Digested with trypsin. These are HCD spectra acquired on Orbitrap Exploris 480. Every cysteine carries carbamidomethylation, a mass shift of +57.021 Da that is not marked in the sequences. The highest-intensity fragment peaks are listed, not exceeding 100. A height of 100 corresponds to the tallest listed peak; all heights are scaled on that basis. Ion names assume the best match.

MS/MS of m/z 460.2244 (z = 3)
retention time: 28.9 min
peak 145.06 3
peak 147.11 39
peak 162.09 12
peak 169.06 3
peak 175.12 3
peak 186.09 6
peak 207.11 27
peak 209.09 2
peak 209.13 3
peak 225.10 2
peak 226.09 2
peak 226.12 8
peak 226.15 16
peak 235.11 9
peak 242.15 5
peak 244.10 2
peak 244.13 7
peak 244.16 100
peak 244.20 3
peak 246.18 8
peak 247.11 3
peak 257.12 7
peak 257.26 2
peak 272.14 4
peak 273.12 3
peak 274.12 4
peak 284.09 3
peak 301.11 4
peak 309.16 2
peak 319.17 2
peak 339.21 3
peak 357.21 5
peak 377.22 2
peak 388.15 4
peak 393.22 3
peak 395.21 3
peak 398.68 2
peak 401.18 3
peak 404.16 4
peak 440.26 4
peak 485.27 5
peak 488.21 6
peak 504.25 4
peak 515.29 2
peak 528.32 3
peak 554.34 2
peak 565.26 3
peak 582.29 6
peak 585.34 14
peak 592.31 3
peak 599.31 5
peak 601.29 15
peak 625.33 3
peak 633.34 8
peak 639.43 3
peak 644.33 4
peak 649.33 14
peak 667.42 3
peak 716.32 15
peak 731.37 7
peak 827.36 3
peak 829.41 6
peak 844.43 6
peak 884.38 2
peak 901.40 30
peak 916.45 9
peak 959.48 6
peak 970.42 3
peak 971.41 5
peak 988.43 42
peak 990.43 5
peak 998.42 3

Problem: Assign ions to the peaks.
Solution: 244.16 is y2 | 147.11 is y1 | 207.11 is a2 | 226.15 is y2-18 | 235.11 is b2 | 731.37 is y6 | 959.48 is y8 | 301.11 is internal-GQD | 388.15 is internal-SGQD | 644.33 is y5 | 274.12 is b3-18 | 401.18 is internal-ERD | 273.12 is internal-SGQ | 515.29 is y4

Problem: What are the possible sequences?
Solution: FSGQDLSERDPK
Posterior probability: 99%
Runners-up: none close

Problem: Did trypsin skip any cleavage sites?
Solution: Number missed: 1, directly after R9.

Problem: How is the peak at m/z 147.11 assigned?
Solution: For m/z 147.11, the assignment is y1: the last residue (K), charge 1+.

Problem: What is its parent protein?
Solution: Outer membrane protein assembly factor BamD (comL, Q1LNP1), residues 142 to 153.